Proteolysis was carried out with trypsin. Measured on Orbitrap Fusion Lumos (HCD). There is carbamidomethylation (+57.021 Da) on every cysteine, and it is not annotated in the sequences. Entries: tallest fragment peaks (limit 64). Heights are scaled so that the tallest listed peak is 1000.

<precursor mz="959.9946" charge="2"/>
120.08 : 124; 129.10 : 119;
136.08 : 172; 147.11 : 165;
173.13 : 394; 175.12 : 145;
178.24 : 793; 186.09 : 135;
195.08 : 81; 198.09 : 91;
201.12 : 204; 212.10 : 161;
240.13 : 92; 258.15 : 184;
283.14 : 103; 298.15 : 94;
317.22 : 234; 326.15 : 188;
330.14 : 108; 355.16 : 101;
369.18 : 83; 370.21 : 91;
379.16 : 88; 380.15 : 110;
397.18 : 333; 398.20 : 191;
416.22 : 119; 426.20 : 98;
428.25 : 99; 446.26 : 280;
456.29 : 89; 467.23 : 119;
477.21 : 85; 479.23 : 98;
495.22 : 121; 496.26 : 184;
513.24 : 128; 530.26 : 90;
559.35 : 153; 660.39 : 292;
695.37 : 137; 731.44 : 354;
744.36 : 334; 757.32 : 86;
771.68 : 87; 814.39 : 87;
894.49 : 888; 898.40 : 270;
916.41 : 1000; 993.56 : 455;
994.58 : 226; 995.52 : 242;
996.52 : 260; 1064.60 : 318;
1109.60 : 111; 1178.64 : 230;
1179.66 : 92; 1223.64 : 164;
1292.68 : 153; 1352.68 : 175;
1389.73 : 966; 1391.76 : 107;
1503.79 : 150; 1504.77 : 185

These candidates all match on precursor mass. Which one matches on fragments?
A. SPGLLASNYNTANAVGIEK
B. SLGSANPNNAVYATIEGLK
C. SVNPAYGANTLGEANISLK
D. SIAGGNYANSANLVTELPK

Choice B, SLGSANPNNAVYATIEGLK.

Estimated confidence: 99%
Assignments:
1389.73,y13
894.49,y8
993.56,y9
173.13,a2
731.44,y7
397.18,int(ANPN)
1064.60,y10
660.39,y6
446.26,y4
317.22,y3
1178.64,y11
201.12,b2
398.20,b5-H2O
326.15,int(NPN)
258.15,b3
136.08,Y immonium
147.11,y1
212.10,int(NP)
1292.68,y12
559.35,y5
1503.79,y14
695.37,y13 2+
186.09,int(AN)
513.24,b6-NH3
416.22,b5
129.10,y1-H2O
428.25,y4-H2O
240.13,b3-H2O
530.26,b6